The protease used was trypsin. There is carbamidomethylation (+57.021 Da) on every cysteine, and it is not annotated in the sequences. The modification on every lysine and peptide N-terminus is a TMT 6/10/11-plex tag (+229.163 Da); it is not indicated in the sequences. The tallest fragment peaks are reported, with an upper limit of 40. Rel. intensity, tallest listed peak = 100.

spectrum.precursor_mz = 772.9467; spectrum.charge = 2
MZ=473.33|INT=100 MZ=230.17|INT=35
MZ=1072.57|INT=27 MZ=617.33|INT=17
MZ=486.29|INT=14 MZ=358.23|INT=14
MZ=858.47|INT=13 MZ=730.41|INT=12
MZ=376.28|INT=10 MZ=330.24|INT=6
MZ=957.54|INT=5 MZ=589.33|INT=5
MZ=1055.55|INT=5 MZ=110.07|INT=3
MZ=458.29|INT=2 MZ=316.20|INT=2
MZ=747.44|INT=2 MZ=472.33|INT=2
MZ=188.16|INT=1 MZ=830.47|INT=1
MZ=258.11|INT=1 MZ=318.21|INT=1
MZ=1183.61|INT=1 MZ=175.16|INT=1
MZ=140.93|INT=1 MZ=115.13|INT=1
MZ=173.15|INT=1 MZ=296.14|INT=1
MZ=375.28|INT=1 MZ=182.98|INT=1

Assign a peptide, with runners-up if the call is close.
QQMLQVDPK
Conf.: almost certain
Alternative assignments: none

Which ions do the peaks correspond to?
cleaved tag 230.17, a1 330.24, b1 358.23, y1 376.28, a2 458.29, y2 473.33, b2 486.29, a3 589.33, b3 617.33, b4 730.41, b5 858.47, b6 957.54, b7-NH3 1055.55, b7 1072.57

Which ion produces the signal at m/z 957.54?
The ion b6 accounts for m/z 957.54: the first 6 residues (QQMLQV), charge 1+.